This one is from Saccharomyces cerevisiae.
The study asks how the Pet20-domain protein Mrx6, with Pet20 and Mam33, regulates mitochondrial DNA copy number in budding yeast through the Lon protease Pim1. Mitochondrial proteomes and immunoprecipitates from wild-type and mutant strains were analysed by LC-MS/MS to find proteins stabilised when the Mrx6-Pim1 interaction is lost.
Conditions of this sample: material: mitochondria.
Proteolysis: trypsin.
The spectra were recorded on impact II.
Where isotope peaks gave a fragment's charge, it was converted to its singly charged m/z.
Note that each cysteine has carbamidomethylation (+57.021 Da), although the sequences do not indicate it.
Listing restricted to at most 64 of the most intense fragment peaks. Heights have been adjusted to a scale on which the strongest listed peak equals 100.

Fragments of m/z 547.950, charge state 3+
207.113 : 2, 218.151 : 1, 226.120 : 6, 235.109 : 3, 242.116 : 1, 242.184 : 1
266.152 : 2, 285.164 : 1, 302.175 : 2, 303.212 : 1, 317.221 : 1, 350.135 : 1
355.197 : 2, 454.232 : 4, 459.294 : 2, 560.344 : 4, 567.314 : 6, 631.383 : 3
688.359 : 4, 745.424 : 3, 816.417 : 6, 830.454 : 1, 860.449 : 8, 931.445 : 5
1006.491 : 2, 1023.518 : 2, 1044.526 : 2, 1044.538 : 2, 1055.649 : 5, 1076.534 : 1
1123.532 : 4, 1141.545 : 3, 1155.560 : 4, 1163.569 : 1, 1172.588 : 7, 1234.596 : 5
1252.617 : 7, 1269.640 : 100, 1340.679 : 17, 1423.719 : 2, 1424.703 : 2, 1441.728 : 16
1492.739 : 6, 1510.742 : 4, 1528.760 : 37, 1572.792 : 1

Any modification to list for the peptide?
No reportable modification.

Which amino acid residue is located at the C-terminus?
Lysine (K)

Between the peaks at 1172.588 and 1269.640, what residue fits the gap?
A residue mass of 97.053, that of proline (P), matches the observed gap of 97.052.

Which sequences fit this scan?
ISTAPQLDQCPQRK
Confidence: secure

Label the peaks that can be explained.
y2+ (303.212); y5+ (688.359); y6+ (816.417); y7+ (931.445); y8+ (1044.526); y9+ (1172.588); y10+ (1269.640); y11+ (1340.679); y12+ (1441.728); y13+ (1528.760); b3+ (302.175); y9-NH3+ (1155.560); y10-NH3+ (1252.617); y12-H2O+ (1423.719); y12-NH3+ (1424.703); y13-H2O+ (1510.742); b4-H2O+ (355.197); internal PQ (226.120); internal PQLD (454.232)

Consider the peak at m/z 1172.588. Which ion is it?
Ion y9+ is the peak at m/z 1172.588: the last 9 residues (QLDQCPQRK), charge 1+.

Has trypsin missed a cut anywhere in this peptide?
The peptide has 1, after R13.

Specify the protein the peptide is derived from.
Small ribosomal subunit protein uS12m (MRPS12, P53732), residues 46 to 59.

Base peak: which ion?
m/z 1269.640 represents y10+, namely the last 10 residues (PQLDQCPQRK), charge 1+.